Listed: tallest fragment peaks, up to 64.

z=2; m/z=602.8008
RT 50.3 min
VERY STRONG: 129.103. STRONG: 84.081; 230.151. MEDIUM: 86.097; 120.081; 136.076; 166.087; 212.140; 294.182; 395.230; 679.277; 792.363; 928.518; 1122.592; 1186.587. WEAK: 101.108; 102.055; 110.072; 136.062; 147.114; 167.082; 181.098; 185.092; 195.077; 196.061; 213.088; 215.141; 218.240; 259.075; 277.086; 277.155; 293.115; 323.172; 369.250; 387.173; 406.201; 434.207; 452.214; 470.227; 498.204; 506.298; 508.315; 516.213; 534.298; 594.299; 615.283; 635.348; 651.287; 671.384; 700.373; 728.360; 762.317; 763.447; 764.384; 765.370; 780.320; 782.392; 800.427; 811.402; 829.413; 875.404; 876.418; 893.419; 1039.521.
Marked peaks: {"y1+ +F": 166.087, "y2+ +K": 294.182, "y3+ +T": 395.230, "y4+ +I": 508.315, "y5+ +Y": 671.384, "y6+ +E": 800.427, "y7+ +K": 928.518, "b2+ +EM(ox)": 277.086, "b8+": 1039.521, "y2-NH3+": 277.155, "b2-CH4SO+": 213.088, "b2-H2O+": 259.075, "b3-H2O+": 387.173, "b4-CH4SO+": 470.227, "b4-H2O+": 516.213, "b5-H2O+": 679.277, "b6-H2O+": 792.363, "b7-H2O+": 893.419, "a1+": 102.055, "int(EYI)": 406.201, "int(YITK)": 506.298, "int(KEYI)": 534.298, "imm. K-NH3": 84.081, "imm. L/I": 86.097, "imm. K": 101.108, "imm. F": 120.081, "imm. Y": 136.076}
Ranking:
#1 EM(ox)KEYITKF | 0.99
Mods: oxidation on M2
Formula: C55H85N11O17S
Calculated mass: 1203.5846 Da
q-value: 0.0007
Precursor neutral mass: 1203.587 Da
Stretches of unproven order: E1-M2

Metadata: The sample originates from Homo sapiens. Was there a digestion step? No, the peptides were measured without protease treatment. Run on orbitrap.